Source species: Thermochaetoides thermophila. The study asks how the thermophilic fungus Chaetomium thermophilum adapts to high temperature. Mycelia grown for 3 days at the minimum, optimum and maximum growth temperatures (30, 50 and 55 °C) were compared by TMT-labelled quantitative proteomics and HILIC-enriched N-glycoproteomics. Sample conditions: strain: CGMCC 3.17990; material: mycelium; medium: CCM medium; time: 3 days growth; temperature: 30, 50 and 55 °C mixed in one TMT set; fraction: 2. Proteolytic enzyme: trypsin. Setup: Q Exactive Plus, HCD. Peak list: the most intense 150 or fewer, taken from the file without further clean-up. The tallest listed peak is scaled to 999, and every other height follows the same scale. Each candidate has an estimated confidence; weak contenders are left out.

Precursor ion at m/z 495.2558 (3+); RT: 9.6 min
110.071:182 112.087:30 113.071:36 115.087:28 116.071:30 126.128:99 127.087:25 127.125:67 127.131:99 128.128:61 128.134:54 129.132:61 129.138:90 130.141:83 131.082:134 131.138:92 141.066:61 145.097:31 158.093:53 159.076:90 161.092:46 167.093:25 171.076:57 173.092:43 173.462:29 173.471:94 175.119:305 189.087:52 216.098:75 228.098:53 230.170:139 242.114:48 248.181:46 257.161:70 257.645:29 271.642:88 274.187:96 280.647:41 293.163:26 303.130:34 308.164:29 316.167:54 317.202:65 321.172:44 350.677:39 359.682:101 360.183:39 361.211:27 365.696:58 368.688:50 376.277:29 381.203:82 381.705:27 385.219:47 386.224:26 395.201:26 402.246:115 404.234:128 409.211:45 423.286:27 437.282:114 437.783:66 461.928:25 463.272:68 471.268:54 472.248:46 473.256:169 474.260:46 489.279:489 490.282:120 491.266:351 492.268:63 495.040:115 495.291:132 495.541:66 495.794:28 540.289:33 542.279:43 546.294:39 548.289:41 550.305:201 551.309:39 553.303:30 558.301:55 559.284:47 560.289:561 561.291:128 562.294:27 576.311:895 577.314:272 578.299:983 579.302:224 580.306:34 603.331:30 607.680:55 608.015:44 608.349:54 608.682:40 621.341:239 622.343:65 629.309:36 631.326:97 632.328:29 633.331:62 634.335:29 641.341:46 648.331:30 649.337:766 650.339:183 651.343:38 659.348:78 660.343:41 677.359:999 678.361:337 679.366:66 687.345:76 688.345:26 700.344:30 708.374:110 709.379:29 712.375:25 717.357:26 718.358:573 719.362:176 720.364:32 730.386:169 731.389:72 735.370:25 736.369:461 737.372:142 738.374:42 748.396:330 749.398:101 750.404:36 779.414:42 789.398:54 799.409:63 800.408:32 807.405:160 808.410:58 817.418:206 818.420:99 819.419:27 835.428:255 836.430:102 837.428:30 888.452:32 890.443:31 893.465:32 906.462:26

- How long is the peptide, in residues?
  13 residues.

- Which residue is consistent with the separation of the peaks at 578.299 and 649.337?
  That is a gap of 71.038, so it matches alanine (A) (residue mass 71.037).

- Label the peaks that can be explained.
  * 175.12 = y1 +R
* 274.19 = y2 +V
* 402.25 = y3 +Q
* 489.28 = y4 +S
* 576.31 = y5 +S
* 677.36 = y6 +T
* 748.40 = y7 +A
* 835.43 = y8 +S
* 906.46 = y9 +A
* 317.20 = b1 +(tmt)-S
* 404.23 = b2 +S
* 491.27 = b3 +S
* 578.30 = b4 +S
* 649.34 = b5 +A
* 736.37 = b6 +S
* 807.41 = b7 +A
* 158.09 = y1-NH3
* 257.16 = y2-NH3
* 385.22 = y3-NH3
* 471.27 = y4-H2O
* 472.25 = y4-NH3
* 558.30 = y5-H2O
* 559.28 = y5-NH3
* 659.35 = y6-H2O
* 730.39 = y7-H2O
* 365.70 = y7-H2O 2+
* 817.42 = y8-H2O
* 409.21 = y8-H2O 2+
* 888.45 = y9-H2O
* 473.26 = b3-H2O
* 560.29 = b4-H2O
* 631.33 = b5-H2O
* 718.36 = b6-H2O
* 789.40 = b7-H2O
* 890.44 = b8-H2O
* 463.27 = a3
* 550.31 = a4
* 621.34 = a5
* 708.37 = a6
* 779.41 = a7
* 131.08 = SA-CO internal
* 141.07 = SA-H2O internal
* 145.10 = AT-CO internal
* 159.08 = SA internal
* 161.09 = TS-CO internal
* 171.08 = TS-H2O internal
* 173.09 = AT internal
* 189.09 = TS internal
* 216.10 = SQ internal
* 303.13 = SSQ internal
* 112.09 = immonium R-NH3
* 230.17 = tag ion
* 126.13 = reporter ion
* 127.13 = reporter ion
* 127.13 = reporter ion
* 128.13 = reporter ion
* 128.13 = reporter ion
* 129.13 = reporter ion
* 129.14 = reporter ion
* 130.14 = reporter ion
* 131.14 = reporter ion
* 386.22 = y3-NH3 M+1
* 474.26 = b3-H2O M+1
* 490.28 = y4 M+1
* 492.27 = b3 M+1
* 551.31 = a4 M+1
* 561.29 = b4-H2O M+1
* 562.29 = b4-H2O M+2
* 577.31 = y5 M+1
* 579.30 = b4 M+1
* 580.31 = b4 M+2
* 622.34 = a5 M+1
* 632.33 = b5-H2O M+1
* 650.34 = b5 M+1
* 651.34 = b5 M+2
* 678.36 = y6 M+1
* 679.37 = y6 M+2
* 709.38 = a6 M+1
* 719.36 = b6-H2O M+1
* 720.36 = b6-H2O M+2
* 731.39 = y7-H2O M+1
* 737.37 = b6 M+1
* 738.37 = b6 M+2
* 749.40 = y7 M+1
* 750.40 = y7 M+2
* 808.41 = b7 M+1
* 818.42 = y8-H2O M+1
* 819.42 = y8-H2O M+2
* 836.43 = y8 M+1
* 837.43 = y8 M+2

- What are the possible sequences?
  (tmt)-SSSSASATSSQVR 0.99

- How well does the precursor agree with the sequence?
  The calculated value is m/z 495.2565, and the resulting error is -1.4 ppm.

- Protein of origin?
  ubiquitinyl hydrolase 1 (CTHT_0063590, G0SEF8, Chaetomium thermophilum), residues 499 to 511.